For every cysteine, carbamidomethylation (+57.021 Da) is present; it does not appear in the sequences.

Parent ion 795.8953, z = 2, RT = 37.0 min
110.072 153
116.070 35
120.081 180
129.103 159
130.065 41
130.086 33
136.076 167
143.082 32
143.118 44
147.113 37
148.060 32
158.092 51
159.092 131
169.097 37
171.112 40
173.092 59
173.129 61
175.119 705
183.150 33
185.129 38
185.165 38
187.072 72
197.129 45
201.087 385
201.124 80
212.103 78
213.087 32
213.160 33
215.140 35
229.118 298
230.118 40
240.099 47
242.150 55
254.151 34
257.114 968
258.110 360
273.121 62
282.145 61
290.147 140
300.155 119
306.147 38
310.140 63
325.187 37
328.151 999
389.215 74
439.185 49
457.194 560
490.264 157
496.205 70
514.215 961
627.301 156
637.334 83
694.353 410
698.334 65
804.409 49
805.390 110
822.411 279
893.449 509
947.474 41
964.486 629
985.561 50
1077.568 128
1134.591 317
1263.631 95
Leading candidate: [+27.9949]-DIAEGLAAQGFTVDR
Certainty: 0.85
PTMs: formylation on the N-terminus
Elemental formula: C68H107N19O25
Calculated monoisotopic mass: 1589.7686 Da
Precursor mass error: +4.7 ppm
Intensity explained: 87%
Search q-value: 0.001
Protein: Large ribosomal subunit protein bL9 (rplI, A0A0K2G6G8)
Location: 97-111
Measured neutral mass: 1589.776 Da
Ions assigned: {"120.081": "immonium F", "143.082": "internal AA", "143.118": "internal GL-CO", "158.092": "y(1)-NH3", "171.112": "internal GL", "173.092": "internal AE-CO", "173.129": "internal TV-CO", "175.119": "y(1)", "185.129": "internal IA", "187.072": "internal EG", "201.087": "internal AE", "201.124": "internal TV", "229.118": "a(2)", "240.099": "internal AEG-H2O", "242.150": "internal GLA", "257.114": "b(2)", "258.110": "internal AEG", "273.121": "y(2)-NH3", "290.147": "y(2)", "300.155": "a(3)", "306.147": "internal GFT", "310.140": "b(3)-H2O", "328.151": "b(3)", "389.215": "y(3)", "439.185": "b(4)-H2O", "457.194": "b(4)", "490.264": "y(4)", "496.205": "b(5)-H2O", "514.215": "b(5)", "627.301": "b(6)", "637.334": "y(5)", "694.353": "y(6)", "698.334": "b(7)", "804.409": "y(7)-H2O", "805.390": "y(7)-NH3", "822.411": "y(7)", "893.449": "y(8)", "964.486": "y(9)", "1077.568": "y(10)", "1134.591": "y(11)", "1263.631": "y(12)"}

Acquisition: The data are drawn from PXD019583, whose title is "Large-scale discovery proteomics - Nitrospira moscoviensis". The sample derives from Nitrospira moscoviensis. Experimental condition: strain: M-1; genome: NZ_CP011801.1; material: cells; medium: NOB mineral salts medium with nitrite; setting: membrane bioreactor, steady state; extract: membrane protein fraction (DDM solubilised). Protein cleavage by trypsin. Recorded on Q Exactive.